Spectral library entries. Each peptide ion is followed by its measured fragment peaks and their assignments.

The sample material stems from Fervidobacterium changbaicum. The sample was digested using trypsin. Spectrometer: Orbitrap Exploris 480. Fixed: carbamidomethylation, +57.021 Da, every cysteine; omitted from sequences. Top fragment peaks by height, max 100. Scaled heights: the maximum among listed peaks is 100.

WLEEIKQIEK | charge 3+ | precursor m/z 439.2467
(120.0805, 15%)
(129.0666, 3%)
(129.1020, 60%) (y_1-H2O)
(130.0652, 13%)
(130.0859, 23%) (y_1-NH3)
(132.0682, 3%)
(132.0805, 38%)
(136.0754, 6%)
(141.1019, 3%)
(142.0652, 4%)
(143.1180, 3%)
(144.0802, 4%)
(147.1124, 33%) (y_1)
(157.1332, 29%)
(159.0913, 73%) (imm(W))
(160.0758, 6%)
(170.0596, 100%)
(171.1129, 3%)
(173.1284, 4%)
(175.1186, 10%)
(185.1282, 17%)
(187.0863, 4%)
(195.1128, 4%)
(197.1281, 4%)
(199.1799, 6%)
(200.1429, 6%)
(202.0820, 3%)
(214.1543, 2%)
(215.1387, 24%)
(218.1486, 2%)
(226.5581, 46%)
(227.1526, 3%)
(231.0976, 4%)
(233.1643, 3%)
(240.1348, 4%)
(242.1494, 4%)
(242.1869, 3%)
(243.1331, 16%)
(255.1490, 18%)
(258.1447, 11%) (y_2-H2O)
(259.0913, 5%)
(261.1595, 3%)
(263.1397, 4%)
(272.1753, 14%) (a_2)
(276.1550, 11%) (y_2)
(283.1453, 10%)
(288.2019, 2%)
(290.1651, 4%)
(297.0896, 3%)
(300.1714, 3%) (b_2)
(303.2130, 11%)
(317.2167, 2%)
(323.2002, 5%) (y_5^2)
(326.1702, 3%)
(342.1400, 4%)
(346.7089, 12%)
(353.2216, 2%)
(370.2432, 4%) (int(IKQ))
(372.1746, 10%) (int(LEE))
(373.1871, 2%)
(379.7408, 8%) (y_6^2)
(384.1894, 5%)
(389.2382, 7%) (y_3)
(403.2478, 2%)
(412.1866, 7%)
(426.7374, 2%)
(432.2545, 8%)
(433.5717, 9%) (prec-NH3^3)
(435.2580, 9%) (y_7-H2O^2)
(444.2633, 3%) (y_7^2)
(448.2271, 3%)
(464.2457, 2%) (b_7^2)
(481.2784, 4%)
(499.2854, 9%) (y_4-H2O)
(499.7788, 18%) (y_8-H2O^2)
(500.2772, 24%) (y_4-NH3)
(508.7843, 10%) (y_8^2)
(513.2341, 6%)
(517.2961, 13%) (y_4)
(537.3528, 4%)
(541.2256, 6%)
(560.2473, 2%)
(565.3265, 20%) (y_9^2)
(579.3236, 33%)
(610.3286, 3%)
(628.3334, 2%)
(631.3016, 3%)
(645.3908, 16%) (y_5)
(692.4066, 28%)
(723.4000, 4%)
(741.4202, 6%)
(758.4760, 8%) (y_6)
(759.4611, 4%)
(763.3832, 4%)
(764.3425, 3%)
(854.4893, 2%)
(869.5028, 2%) (y_7-H2O)
(870.4655, 3%)
(887.5143, 14%) (y_7)
(1016.5635, 6%) (y_8)
Conf.: 99%